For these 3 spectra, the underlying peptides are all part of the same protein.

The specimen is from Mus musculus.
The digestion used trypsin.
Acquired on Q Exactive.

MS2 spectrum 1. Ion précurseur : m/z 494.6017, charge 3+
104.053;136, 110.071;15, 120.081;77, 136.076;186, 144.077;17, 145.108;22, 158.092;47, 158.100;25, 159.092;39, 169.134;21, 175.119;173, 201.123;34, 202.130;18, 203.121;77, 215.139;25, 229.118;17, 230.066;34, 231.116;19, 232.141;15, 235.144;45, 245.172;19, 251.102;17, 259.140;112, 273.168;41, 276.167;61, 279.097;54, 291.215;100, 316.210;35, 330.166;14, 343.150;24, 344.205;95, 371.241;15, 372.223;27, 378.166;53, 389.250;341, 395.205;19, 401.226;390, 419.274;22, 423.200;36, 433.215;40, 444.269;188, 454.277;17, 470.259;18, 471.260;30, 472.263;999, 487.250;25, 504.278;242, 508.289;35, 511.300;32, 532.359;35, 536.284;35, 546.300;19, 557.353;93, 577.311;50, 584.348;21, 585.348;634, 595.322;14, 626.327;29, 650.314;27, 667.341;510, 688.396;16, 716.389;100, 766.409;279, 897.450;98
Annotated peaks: immonium M at 104.053; immonium Y at 136.076; whole tag at 145.108; y1-NH3 at 158.092; y1 at 175.119; internal-DI-CO at 201.123; b1 at 202.130; internal-MV-CO at 203.121; internal-IT at 215.139; internal-DI at 229.118; internal-MV at 231.116; a2 at 245.172; internal-YD-CO at 251.102; y2-NH3 at 259.140; b2 at 273.168; y2 at 276.167; internal-YD at 279.097; a3 at 316.210; internal-DIT at 330.166; b3 at 344.205; y3-H2O at 371.241; y3-NH3 at 372.223; internal-VYD at 378.166; y3 at 389.250; b4 at 401.226; a5 at 444.269; b5 at 472.263; y4-NH3 at 487.250; y4 at 504.278; a6 at 557.353; b6 at 585.348; y5-NH3 at 650.314; y5 at 667.341; a7 at 688.396; b7 at 716.389; y6 at 766.409; y7 at 897.450
Interpretation: [iTRAQ4plex]-GAAGALMVYDITR (very high)

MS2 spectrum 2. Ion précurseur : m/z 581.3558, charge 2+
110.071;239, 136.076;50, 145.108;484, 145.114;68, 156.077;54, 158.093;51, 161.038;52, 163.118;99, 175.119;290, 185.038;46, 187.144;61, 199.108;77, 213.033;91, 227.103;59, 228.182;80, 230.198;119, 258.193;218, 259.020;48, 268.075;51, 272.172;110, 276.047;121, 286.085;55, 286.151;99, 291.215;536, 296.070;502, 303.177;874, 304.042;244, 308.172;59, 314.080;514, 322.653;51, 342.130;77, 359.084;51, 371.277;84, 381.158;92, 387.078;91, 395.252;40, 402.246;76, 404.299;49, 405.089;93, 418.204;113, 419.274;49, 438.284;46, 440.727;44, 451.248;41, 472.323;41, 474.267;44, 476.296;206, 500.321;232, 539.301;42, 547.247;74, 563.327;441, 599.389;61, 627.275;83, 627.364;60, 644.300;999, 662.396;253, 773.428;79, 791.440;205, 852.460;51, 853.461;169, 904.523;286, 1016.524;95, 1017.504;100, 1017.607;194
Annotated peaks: whole tag at 145.108; a1 at 230.198; b1 at 258.193; y1 at 291.215; b2 at 371.277; y2-NH3 at 402.246; y2 at 419.274; a3 at 472.323; y3 at 476.296; b3 at 500.321; y4 at 563.327; b4 at 599.389; y5 at 662.396; y6-H2O at 773.428; y6 at 791.440; y7 at 904.523
Interpretation: [iTRAQ4plex]-IIEVSGQK[iTRAQ4plex] (very high)

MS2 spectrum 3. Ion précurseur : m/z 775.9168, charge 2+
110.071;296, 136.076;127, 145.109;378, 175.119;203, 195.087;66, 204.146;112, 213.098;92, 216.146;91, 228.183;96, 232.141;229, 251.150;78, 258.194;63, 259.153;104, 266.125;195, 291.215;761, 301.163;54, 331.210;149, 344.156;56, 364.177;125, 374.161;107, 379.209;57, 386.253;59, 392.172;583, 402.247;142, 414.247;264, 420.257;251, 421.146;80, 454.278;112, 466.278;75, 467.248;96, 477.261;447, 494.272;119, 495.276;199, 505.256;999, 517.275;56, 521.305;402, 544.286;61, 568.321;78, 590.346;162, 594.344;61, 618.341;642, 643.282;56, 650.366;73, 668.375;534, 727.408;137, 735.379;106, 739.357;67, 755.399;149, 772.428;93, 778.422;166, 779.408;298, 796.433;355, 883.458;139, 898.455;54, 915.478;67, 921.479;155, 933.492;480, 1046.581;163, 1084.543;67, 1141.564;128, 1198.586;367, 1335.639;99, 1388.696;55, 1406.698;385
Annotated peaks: immonium H at 110.071; whole tag at 145.109; a1 at 204.146; b1 at 232.141; internal-LH at 251.150; internal-HQ at 266.125; y1 at 291.215; a2 at 364.177; b2-H2O at 374.161; internal-LHQ at 379.209; b2 at 392.172; y2-H2O at 402.247; y2 at 420.257; y6²⁺ at 467.248; a3 at 477.261; b3 at 505.256; y3 at 521.305; a4 at 590.346; b4 at 618.341; y4-H2O at 650.366; y4 at 668.375; a5 at 727.408; b5 at 755.399; y5-H2O at 778.422; y5-NH3 at 779.408; y5 at 796.433; b6 at 883.458; y6-H2O at 915.478; y6 at 933.492; y7 at 1046.581
Interpretation: [iTRAQ4plex]-SC[Carbamidomethyl]LLHQFTEK[iTRAQ4plex] (very high)

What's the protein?
Ras-related protein Rab-14 (Rab14, Q91V41).

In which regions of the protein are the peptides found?
SCLLHQFTEK (25-34), IIEVSGQK (52-59), GAAGALMVYDITR (83-95).

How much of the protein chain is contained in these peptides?
Coverage by residue: 31 of 215 (14%).